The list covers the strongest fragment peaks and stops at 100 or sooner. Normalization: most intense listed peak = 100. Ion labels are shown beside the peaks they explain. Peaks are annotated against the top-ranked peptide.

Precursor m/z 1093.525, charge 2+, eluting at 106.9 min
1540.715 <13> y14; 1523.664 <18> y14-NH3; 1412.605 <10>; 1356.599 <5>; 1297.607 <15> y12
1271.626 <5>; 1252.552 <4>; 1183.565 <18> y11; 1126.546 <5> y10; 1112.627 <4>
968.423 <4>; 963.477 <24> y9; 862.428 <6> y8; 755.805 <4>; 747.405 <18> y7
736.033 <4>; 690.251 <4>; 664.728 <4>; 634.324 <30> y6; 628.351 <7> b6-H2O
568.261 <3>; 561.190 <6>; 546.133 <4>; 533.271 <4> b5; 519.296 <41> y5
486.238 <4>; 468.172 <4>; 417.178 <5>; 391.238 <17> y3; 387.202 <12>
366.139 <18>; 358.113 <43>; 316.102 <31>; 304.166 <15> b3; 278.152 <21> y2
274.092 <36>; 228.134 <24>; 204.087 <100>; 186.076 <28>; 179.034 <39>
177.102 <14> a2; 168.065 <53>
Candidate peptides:
1. GFVQTIQDNGYTDIN(deam)GALMK: 0.99
PTMs: deamidation on N15; Calculated mass: 2185.0361 Da; Matched intensity: 37%; Backbone bonds with an ion: 13 of 19; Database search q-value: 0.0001; Protein's organism: Salmo salar

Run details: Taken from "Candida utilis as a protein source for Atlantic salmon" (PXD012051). Species sampled: Salmo salar. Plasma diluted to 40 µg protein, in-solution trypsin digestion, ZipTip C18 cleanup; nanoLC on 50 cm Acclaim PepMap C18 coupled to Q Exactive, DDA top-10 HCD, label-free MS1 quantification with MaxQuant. The sample: material: blood plasma. Protease: trypsin. Instrument of acquisition: Q Exactive.